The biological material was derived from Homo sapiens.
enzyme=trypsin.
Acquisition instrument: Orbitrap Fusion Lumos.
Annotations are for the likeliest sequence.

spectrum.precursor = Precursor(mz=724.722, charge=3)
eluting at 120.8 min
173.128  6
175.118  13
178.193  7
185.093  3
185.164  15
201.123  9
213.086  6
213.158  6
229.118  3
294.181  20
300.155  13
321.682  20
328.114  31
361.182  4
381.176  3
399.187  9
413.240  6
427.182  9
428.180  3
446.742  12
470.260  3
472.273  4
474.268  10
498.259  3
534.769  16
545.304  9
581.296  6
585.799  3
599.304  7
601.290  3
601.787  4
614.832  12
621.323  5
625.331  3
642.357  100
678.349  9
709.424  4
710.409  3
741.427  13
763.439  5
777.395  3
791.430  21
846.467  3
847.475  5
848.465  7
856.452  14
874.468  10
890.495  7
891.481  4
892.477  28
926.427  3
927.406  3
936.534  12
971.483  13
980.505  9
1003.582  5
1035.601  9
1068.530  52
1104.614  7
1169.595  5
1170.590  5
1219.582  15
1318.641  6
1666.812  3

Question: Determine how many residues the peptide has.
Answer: It contains 21 residues.

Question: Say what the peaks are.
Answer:
y1 +R	175.118
y3 +AD	361.182
y4 +L	474.268
y5 +A	545.304
y6 +P	642.357
y6^2	321.682
y7 +V	741.427
y8 +D	856.452
y9 +D	971.483
y10 +P	1068.530
y10^2	534.769
y16	1666.812
y19^2 +PPV	980.505
b2 +VL	213.158
b9	890.495
b10 +L	1003.582
b11 +T	1104.614
y6-17	625.331
a2	185.164
internal-PD-28	185.093
internal-PD	213.086
internal-PPV	294.181
internal-EGL	300.155
internal-PDD	328.114
internal-PDDV	427.182
internal-PTEGL	498.259
internal-PVPTEG	581.296
internal-PTEGLT	599.304
internal-PPVPTE	621.323

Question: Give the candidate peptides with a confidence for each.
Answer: {"VLPPVPTEGLTPDDVPALADR": "high, 99%"}

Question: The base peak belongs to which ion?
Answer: For m/z 642.357, the assignment is y6: the last 6 residues (PALADR), charge 1+.

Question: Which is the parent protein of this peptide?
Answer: 1-acyl-sn-glycerol-3-phosphate acyltransferase alpha (AGPAT1, Q99943), residues 233 to 253.

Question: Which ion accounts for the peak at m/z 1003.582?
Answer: The identity of the m/z 1003.582 peak is b10: the first 10 residues (VLPPVPTEGL), charge 1+.

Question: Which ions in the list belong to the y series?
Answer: y1, y3, y4, y5, y6, y7, y8, y9, y10, y16 and y19.